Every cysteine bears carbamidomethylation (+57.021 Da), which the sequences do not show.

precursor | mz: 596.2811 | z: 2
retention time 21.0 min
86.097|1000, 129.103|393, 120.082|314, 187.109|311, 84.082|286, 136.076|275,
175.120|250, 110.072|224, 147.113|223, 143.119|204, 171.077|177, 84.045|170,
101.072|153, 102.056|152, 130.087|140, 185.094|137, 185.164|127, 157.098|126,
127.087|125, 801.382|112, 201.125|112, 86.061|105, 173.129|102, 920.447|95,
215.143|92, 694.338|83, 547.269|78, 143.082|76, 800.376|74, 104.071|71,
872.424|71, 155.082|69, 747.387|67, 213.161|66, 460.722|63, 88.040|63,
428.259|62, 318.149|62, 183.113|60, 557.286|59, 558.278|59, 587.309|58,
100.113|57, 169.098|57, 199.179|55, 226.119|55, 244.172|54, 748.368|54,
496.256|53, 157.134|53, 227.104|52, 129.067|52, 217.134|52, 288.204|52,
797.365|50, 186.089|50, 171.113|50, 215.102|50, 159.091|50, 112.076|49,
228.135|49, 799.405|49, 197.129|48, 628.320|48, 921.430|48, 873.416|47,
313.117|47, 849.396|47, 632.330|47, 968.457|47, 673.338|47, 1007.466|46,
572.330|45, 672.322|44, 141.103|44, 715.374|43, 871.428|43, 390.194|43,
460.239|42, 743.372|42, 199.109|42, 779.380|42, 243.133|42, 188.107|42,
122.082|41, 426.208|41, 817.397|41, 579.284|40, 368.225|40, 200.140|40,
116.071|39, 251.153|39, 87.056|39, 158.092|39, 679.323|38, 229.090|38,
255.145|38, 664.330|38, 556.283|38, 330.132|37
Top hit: SPSPEFSGMPR (90%)
Mods: none
Formula: C51H78N14O17S
Theoretical neutral mass: 1190.5390 Da
Matched intensity: 17%
Backbone bonds with an ion: 6 of 10
Neutral mass: 1190.548 Da
Order not shown by the fragments: S1-P2, P4-E5, G8-P10
Labelled peaks: 84.045 = immonium E-18, 102.056 = immonium E, 120.082 = immonium F, 157.098 = a2, 158.092 = y1-17, 175.120 = y1, 185.094 = b2, 255.145 = y2-17, 460.239 = y4, 460.722 = y8^2+, 547.269 = y5, 694.338 = y6, 1007.466 = y9

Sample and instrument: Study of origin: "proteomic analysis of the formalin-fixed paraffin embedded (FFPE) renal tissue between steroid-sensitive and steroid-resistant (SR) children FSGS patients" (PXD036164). Sample source (organism): Homo sapiens. Conditions of this sample: material: kidney biopsy, formalin-fixed paraffin-embedded; clinical group: focal segmental glomerulosclerosis (children). The digestion used trypsin. The mass spectrometer used was Q Exactive HF, with HCD as the fragmentation method.